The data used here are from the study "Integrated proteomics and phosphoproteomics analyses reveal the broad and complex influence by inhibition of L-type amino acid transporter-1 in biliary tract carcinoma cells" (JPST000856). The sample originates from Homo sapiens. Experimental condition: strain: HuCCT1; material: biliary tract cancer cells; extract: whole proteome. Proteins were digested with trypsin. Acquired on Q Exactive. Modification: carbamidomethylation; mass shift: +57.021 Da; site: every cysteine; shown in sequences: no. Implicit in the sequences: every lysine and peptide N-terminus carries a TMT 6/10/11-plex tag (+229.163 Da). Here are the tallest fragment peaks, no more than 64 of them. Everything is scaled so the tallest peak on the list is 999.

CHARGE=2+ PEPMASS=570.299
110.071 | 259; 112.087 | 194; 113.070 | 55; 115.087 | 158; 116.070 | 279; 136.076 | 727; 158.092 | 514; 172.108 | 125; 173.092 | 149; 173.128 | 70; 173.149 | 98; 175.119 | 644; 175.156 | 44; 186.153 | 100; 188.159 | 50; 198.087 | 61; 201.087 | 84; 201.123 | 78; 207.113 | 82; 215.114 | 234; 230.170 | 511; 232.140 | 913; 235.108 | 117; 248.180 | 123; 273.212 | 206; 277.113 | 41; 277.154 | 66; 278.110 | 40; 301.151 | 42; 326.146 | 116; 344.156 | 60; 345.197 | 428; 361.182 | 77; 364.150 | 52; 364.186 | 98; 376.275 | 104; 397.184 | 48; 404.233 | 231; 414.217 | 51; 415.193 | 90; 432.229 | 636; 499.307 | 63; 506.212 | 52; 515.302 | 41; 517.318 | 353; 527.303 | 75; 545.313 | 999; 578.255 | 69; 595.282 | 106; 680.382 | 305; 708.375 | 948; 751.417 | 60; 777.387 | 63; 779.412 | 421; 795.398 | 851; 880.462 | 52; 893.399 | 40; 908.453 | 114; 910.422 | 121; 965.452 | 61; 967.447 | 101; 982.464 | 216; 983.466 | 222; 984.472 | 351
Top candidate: DSLYAQ[+0.9840]GR
Estimated probability: 0.99
Share of listed intensity explained: 77%
Bond coverage: 7 of 7
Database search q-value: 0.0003
Protein match: Ribosomal protein eL42-like (RPL36AL, Q969Q0)
Organism: Homo sapiens
Observed mass: 1138.583 Da
Order taken from the database: none
Fragment ions:
175.119: y1
232.140: y2
361.182: y3
595.282: y5
795.398: y7
345.197: b1
432.229: b2
545.313: b3
708.375: b4
779.412: b5
908.453: b6
158.092: y1-NH3
215.114: y2-NH3
344.156: y3-NH3
415.193: y4-NH3
578.255: y5-NH3
777.387: y7-H2O
414.217: b2-H2O
527.303: b3-H2O
404.233: a2
517.318: a3
680.382: a4
751.417: a5
880.462: a6
173.092: AQ[+0.9840]-CO internal
173.128: SL-CO internal
201.087: AQ[+0.9840] internal
201.123: SL internal
207.113: YA-CO internal
235.108: YA internal
277.154: LY internal
364.150: YAQ[+0.9840] internal
364.186: SLY internal
112.087: Imm-R-NH3
136.076: Imm-Y
230.170: tag ion